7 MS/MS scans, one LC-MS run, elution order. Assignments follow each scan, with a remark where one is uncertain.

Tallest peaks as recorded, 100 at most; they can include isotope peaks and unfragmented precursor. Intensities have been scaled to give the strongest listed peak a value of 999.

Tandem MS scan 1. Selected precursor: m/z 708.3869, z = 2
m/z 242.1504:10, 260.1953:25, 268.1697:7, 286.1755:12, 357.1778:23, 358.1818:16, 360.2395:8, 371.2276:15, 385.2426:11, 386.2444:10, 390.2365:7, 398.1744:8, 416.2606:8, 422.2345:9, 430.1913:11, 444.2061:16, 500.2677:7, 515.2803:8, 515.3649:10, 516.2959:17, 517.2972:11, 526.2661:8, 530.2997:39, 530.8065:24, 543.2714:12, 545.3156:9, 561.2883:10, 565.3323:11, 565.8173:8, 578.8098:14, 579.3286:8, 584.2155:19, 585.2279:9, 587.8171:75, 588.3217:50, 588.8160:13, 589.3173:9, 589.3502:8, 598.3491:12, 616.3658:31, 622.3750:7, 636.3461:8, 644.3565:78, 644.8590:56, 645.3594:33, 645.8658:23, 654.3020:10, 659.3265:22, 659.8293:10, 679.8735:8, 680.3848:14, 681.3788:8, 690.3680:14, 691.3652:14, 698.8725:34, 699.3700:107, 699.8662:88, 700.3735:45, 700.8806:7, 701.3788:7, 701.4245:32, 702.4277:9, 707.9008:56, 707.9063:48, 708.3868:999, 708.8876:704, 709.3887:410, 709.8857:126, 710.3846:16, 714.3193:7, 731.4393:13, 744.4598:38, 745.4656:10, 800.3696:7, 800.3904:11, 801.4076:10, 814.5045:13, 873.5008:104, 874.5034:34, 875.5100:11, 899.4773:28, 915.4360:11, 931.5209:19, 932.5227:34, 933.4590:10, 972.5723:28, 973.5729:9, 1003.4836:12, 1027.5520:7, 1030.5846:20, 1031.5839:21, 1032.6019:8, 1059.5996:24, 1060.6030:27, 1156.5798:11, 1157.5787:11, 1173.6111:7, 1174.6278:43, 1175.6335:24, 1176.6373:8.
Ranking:
- GALDSVEKVQELK - confident, 99%
Molecular formula: C61H106N16O22; Monoisotopic mass: 1414.7668 Da; Cleavages seen: 11 of 12; Residues the ladder does not order: L12-K13
Fragment annotation: 242.1504 b3, 260.1953 y2, 357.1778 b4, 371.2276 y3-H2O, 444.2061 b5, 500.2677 y4-NH3, 515.2803 a6, 530.2997 y9^2, 530.8065 y9^2 13C, 543.2714 b6, 578.8098 y10-H2O^2, 587.8171 y10^2, 588.3217 y10^2 13C, 598.3491 y5-H2O, 616.3658 y5, 644.3565 y11^2, 644.8590 y11^2 13C, 645.3594 y11^2 13C2, 645.8658 y11^2 13C3, 654.3020 b7-H2O, 679.8735 y12^2, 699.3700 precursor-H2O^2, 699.8662 precursor-H2O^2 13C, 700.3735 precursor-H2O^2 13C2, 700.8806 precursor-H2O^2 13C3, 708.3868 precursor^2, 708.8876 precursor^2 13C, 709.3887 precursor^2 13C2, 709.8857 precursor^2 13C3, 744.4598 y6, 745.4656 y6 13C, 873.5008 y7, 874.5034 y7 13C, 875.5100 y7 13C2, 899.4773 b9, 972.5723 y8, 973.5729 y8 13C, 1027.5520 b10, 1059.5996 y9, 1060.6030 y9 13C, 1156.5798 b11, 1157.5787 b11 13C, 1174.6278 y10, 1175.6335 y10 13C, 1176.6373 y10 13C2

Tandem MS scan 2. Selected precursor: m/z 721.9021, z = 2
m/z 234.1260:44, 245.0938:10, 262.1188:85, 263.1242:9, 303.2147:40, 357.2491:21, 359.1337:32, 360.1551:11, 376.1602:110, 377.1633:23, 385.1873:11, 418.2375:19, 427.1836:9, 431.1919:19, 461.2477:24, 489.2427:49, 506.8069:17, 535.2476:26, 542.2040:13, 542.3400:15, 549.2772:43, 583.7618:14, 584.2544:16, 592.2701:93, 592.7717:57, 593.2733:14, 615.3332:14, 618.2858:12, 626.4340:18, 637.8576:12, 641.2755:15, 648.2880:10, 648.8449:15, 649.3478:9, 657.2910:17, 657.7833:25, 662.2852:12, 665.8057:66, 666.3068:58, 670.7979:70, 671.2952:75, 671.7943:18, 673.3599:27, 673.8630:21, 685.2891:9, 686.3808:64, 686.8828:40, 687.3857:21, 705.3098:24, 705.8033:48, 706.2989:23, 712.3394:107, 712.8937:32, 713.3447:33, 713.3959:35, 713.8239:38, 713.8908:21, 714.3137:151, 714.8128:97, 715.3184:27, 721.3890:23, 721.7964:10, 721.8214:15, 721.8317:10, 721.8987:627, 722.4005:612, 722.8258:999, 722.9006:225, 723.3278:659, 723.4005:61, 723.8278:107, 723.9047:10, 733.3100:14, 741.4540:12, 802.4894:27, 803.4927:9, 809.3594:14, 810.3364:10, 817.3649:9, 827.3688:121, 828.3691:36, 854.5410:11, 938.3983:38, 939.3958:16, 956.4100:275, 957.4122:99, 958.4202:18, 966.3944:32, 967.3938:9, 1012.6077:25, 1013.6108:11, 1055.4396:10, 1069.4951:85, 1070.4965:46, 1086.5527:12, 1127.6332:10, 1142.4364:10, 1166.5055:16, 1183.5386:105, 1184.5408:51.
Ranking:
- APFDGTIDRIPLK - fairly confident, 90%
Molecular formula: C66H107N17O19; Monoisotopic mass: 1441.7929 Da; Cleavages seen: 9 of 12; Residues the ladder does not order: G5-T6, R9-I10, P11-L12
Fragment annotation: 357.2491 y3, 431.1919 b4, 506.8069 y9^2, 626.4340 y5, 637.8576 y11^2, 648.8449 b12^2, 649.3478 b12^2 13C, 686.3808 y12^2, 686.8828 y12^2 13C, 687.3857 y12^2 13C2, 712.8937 precursor-H2O^2, 713.3959 precursor-NH3^2, 721.8987 precursor^2, 722.4005 precursor^2 13C, 722.9006 precursor^2 13C2, 723.4005 precursor^2 13C3, 741.4540 y6, 817.3649 b8, 854.5410 y7, 1012.6077 y9, 1013.6108 y9 13C, 1086.5527 b10, 1127.6332 y10
Likely co-fragmented peptide: NFNIEDYMDRK, charge 2, m/z 722.83; its peaks: 262.1188 b2, 303.2147 y2, 376.1602 b3, 418.2375 y3, 489.2427 b4, 549.2772 y4, 618.2858 b5, 712.3394 y5, 733.3100 b6, 827.3688 y6, 956.4100 y7, 1069.4951 y8, 1142.4364 b9, 1183.5386 y9

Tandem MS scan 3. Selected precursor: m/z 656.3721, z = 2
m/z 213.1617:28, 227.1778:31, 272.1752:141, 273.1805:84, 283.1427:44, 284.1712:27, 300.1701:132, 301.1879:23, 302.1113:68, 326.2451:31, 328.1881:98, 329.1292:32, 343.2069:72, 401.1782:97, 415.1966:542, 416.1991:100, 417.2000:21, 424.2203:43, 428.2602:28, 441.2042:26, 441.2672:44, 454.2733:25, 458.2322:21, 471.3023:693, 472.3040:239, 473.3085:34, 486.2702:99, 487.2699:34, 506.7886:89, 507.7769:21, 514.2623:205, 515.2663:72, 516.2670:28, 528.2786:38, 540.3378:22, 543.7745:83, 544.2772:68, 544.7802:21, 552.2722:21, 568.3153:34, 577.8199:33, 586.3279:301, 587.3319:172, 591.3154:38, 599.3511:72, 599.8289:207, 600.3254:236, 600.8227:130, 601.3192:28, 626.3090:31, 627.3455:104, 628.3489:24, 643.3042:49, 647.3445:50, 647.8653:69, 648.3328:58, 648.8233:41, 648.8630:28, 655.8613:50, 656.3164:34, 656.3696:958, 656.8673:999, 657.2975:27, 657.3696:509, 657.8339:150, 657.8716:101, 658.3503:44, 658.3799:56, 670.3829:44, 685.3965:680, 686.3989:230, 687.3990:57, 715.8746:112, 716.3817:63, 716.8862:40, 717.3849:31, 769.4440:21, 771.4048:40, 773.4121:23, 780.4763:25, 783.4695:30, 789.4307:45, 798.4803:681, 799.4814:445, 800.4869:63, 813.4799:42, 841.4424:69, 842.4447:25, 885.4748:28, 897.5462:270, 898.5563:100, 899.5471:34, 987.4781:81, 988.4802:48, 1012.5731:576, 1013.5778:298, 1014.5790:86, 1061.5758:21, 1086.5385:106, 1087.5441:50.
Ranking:
- LWDVLVDPARK - confident, 99%
Molecular formula: C61H98N16O16; Monoisotopic mass: 1310.7347 Da; Cleavages seen: 7 of 10; Residues the ladder does not order: P8-K11
Fragment annotation: 272.1752 a2, 300.1701 b2, 302.1113 internal WD, 401.1782 internal WDV, 415.1966 b3, 416.1991 b3 13C, 417.2000 b3 13C2, 454.2733 y4-NH3, 471.3023 y4, 472.3040 y4 13C, 473.3085 y4 13C2, 486.2702 a4, 487.2699 a4 13C, 506.7886 y9^2, 514.2623 b4, 515.2663 b4 13C, 516.2670 b4 13C2, 568.3153 y5-H2O, 586.3279 y5, 587.3319 y5 13C, 591.3154 y10-NH3^2, 599.3511 a5, 599.8289 y10^2, 600.3254 y10^2 13C, 600.8227 y10^2 13C2, 601.3192 y10^2 13C3, 627.3455 b5, 628.3489 b5 13C, 647.8653 precursor-NH3^2, 656.3696 precursor^2, 656.8673 precursor^2 13C, 657.3696 precursor^2 13C2, 657.8716 precursor^2 13C3, 685.3965 y6, 686.3989 y6 13C, 687.3990 y6 13C2, 780.4763 y7-H2O, 798.4803 y7, 799.4814 y7 13C, 800.4869 y7 13C2, 841.4424 b7, 842.4447 b7 13C, 897.5462 y8, 898.5563 y8 13C, 1012.5731 y9, 1013.5778 y9 13C, 1014.5790 y9 13C2

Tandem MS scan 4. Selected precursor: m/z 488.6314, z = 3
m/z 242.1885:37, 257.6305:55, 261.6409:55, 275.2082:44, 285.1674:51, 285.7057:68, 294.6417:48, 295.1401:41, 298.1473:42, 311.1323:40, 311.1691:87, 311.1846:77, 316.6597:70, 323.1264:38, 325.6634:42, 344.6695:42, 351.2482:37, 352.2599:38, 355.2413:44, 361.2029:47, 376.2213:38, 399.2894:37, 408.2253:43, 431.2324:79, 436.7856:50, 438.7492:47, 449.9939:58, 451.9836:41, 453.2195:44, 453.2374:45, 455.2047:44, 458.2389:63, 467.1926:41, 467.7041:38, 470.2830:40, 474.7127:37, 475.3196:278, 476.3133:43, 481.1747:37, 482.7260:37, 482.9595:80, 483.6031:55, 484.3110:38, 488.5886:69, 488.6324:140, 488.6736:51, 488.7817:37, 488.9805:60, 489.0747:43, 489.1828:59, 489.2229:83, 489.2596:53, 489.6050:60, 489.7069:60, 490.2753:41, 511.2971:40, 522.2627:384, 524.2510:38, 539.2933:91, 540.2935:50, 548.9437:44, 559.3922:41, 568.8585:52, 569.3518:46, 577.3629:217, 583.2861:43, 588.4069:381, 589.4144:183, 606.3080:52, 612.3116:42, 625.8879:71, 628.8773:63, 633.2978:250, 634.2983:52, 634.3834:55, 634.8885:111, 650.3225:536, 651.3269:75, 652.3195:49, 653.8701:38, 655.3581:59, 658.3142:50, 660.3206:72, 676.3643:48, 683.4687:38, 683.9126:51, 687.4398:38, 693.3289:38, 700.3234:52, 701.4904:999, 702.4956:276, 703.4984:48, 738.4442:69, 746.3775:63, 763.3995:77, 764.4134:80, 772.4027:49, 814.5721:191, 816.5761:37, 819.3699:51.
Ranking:
- PVNPNQILLSLKK - fairly confident, 90%
Molecular formula: C67H118N18O18; Monoisotopic mass: 1462.8871 Da; Cleavages seen: 10 of 12; Residues the ladder does not order: S10-L11
Fragment annotation: 275.2082 y2, 285.7057 y5-H2O^2, 311.1691 b3, 351.2482 y6^2, 408.2253 b4, 475.3196 y4, 482.9595 precursor-NH3^3, 488.6324 precursor^3, 522.2627 b5, 568.8585 y10-NH3^2, 577.3629 y10^2, 588.4069 y5, 589.4144 y5 13C, 625.8879 y11-NH3^2, 633.2978 b6-NH3, 634.2983 b6-NH3 13C, 634.3834 y11^2, 650.3225 b6, 651.3269 b6 13C, 683.4687 y6-H2O, 683.9126 y12^2, 701.4904 y6, 702.4956 y6 13C, 703.4984 y6 13C2, 746.3775 b7-NH3, 763.3995 b7, 814.5721 y7

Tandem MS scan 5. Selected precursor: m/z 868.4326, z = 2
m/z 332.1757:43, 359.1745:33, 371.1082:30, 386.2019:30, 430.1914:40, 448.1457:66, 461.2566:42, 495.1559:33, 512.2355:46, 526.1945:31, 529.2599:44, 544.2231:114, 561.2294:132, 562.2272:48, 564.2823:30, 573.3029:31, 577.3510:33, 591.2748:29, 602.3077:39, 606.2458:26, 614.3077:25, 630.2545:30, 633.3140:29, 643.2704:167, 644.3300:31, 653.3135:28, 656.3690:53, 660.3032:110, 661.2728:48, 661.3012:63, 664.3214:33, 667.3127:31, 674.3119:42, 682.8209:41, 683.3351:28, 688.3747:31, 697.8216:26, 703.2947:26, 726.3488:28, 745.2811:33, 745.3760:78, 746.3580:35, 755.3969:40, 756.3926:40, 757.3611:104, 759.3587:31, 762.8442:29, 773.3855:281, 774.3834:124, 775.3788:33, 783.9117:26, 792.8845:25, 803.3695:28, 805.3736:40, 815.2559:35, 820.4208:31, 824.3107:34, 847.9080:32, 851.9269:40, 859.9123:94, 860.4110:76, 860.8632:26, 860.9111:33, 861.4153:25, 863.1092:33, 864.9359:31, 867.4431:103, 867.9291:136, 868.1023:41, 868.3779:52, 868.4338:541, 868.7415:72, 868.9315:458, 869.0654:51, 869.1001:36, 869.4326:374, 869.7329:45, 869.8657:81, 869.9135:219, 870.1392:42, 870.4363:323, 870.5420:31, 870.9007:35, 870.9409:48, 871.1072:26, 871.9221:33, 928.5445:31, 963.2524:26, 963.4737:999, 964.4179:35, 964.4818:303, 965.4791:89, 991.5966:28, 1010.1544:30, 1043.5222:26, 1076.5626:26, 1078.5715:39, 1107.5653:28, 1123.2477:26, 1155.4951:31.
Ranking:
- LVADNM[+15.9949]IPFEEINSK - tentative, 60%
- none of these - tentative, 40%
Fragment annotation: 448.1457 internal ADNM[+15.9949], 643.2704 b6-NH3, 660.3032 b6, 661.3012 b6 13C, 773.3855 b7, 774.3834 b7 13C, 803.3695 y14-NH3^2, 859.9123 precursor-NH3^2, 860.4110 precursor-NH3^2 13C, 860.9111 precursor-NH3^2 13C2, 861.4153 precursor-NH3^2 13C3, 868.4338 precursor^2, 868.9315 precursor^2 13C, 869.4326 precursor^2 13C2, 963.4737 y8, 964.4818 y8 13C, 965.4791 y8 13C2, 1076.5626 y9

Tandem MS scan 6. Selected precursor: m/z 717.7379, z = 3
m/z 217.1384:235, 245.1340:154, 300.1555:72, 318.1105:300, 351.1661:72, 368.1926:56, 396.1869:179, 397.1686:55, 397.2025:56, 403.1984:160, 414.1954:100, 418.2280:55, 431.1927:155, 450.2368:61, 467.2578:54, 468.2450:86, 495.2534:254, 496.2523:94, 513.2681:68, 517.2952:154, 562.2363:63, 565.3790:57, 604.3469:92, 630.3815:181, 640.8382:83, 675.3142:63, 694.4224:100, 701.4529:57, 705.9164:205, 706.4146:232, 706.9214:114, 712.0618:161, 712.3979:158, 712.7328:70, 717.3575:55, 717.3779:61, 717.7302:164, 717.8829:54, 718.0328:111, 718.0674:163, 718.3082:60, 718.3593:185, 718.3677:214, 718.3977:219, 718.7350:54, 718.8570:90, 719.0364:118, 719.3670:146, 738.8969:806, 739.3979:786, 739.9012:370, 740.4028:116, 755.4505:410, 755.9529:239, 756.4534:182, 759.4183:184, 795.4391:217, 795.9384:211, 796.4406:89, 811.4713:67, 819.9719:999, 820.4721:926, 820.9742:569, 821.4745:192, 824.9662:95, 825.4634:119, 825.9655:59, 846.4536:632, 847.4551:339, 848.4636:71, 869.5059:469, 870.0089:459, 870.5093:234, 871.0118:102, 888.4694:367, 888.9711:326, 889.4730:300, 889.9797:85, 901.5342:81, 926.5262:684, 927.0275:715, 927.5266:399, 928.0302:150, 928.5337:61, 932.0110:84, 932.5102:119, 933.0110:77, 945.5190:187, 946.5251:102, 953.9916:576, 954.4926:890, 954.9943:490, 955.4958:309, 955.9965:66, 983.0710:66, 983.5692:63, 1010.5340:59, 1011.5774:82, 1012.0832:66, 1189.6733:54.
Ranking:
- EGLNVEVRPVIVSELVEAAK - confident, 99%
Molecular formula: C95H163N25O31; Monoisotopic mass: 2150.1947 Da; Cleavages seen: 14 of 19; Residues the ladder does not order: R8-I11, A18-K20
Fragment annotation: 300.1555 b3, 396.1869 b4-H2O, 397.1686 b4-NH3, 414.1954 b4, 418.2280 y4, 495.2534 b5-H2O, 496.2523 b5-H2O 13C, 513.2681 b5, 517.2952 y5, 630.3815 y6, 705.9164 y13^2, 706.4146 y13^2 13C, 706.9214 y13^2 13C2, 712.0618 precursor-NH3^3, 712.3979 precursor-NH3^3 13C, 712.7328 precursor-NH3^3 13C2, 755.4505 y14^2, 755.9529 y14^2 13C, 756.4534 y14^2 13C2, 759.4183 y7, 819.9719 y15^2, 820.4721 y15^2 13C, 820.9742 y15^2 13C2, 821.4745 y15^2 13C3, 846.4536 y8, 847.4551 y8 13C, 848.4636 y8 13C2, 869.5059 y16^2, 870.0089 y16^2 13C, 870.5093 y16^2 13C2, 871.0118 y16^2 13C3, 926.5262 y17^2, 927.0275 y17^2 13C, 927.5266 y17^2 13C2, 928.0302 y17^2 13C3, 932.0110 b17^2, 932.5102 b17^2 13C, 933.0110 b17^2 13C2, 945.5190 y9, 946.5251 y9 13C, 983.0710 y18^2, 983.5692 y18^2 13C, 1011.5774 y19^2, 1012.0832 y19^2 13C

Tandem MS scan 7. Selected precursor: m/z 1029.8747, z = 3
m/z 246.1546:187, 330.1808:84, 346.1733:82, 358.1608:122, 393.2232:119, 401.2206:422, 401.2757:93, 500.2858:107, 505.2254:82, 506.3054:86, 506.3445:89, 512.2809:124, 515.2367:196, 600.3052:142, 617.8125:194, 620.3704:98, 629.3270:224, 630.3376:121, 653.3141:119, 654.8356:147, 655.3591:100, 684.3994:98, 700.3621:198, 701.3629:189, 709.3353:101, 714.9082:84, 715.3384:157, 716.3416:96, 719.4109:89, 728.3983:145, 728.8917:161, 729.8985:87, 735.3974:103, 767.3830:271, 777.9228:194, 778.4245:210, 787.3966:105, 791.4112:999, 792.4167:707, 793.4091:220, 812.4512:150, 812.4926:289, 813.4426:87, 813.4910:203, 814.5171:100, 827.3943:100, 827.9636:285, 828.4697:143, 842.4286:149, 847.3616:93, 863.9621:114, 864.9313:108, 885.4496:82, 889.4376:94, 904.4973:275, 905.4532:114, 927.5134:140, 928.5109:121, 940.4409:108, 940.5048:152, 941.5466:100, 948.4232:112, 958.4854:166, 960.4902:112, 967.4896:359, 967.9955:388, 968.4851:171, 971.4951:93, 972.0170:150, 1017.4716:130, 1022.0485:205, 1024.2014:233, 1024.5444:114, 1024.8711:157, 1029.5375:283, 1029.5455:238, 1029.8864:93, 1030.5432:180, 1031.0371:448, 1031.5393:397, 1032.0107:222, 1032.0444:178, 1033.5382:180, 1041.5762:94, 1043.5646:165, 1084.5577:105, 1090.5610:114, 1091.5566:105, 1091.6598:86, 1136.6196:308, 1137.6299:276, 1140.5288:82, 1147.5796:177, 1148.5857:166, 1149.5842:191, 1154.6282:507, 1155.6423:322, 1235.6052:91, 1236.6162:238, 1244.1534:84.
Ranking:
- APSSTAALLQTIPGFVVEASGGEIGNNLFAR - confident, 99%
Molecular formula: C137H219N37O44; Monoisotopic mass: 3086.6037 Da; Cleavages seen: 13 of 30; Residues the ladder does not order: A1-L9, T11-I12, P13-V16, V17-A19, G25-N27, A30-R31
Fragment annotation: 246.1546 y2, 393.2232 y3, 500.2858 internal PGFVV, 506.3054 y4, 617.8125 y12^2, 629.3270 internal PGFVVE, 709.3353 y14-NH3^2, 767.3830 y15^2, 791.4112 y7, 792.4167 y7 13C, 812.4512 b9, 904.4973 y8, 940.5048 b10, 958.4854 y19-H2O^2, 967.4896 y19^2, 967.9955 y19^2 13C, 1024.2014 precursor-NH3^3, 1024.5444 precursor-NH3^3 13C, 1024.8711 precursor-NH3^3 13C2, 1033.5382 y9, 1090.5610 y10, 1091.5566 y10 13C, 1136.6196 b12-H2O, 1137.6299 b12-H2O 13C, 1147.5796 y11, 1148.5857 y11 13C, 1149.5842 y11 13C2, 1154.6282 b12

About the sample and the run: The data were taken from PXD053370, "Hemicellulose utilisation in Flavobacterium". This sample is of Flavobacterium sp. F52 origin. Experimental condition: material: whole cells; medium: minimal A medium with glucose. Proteolysis: trypsin. Instrument for these spectra: Orbitrap Fusion.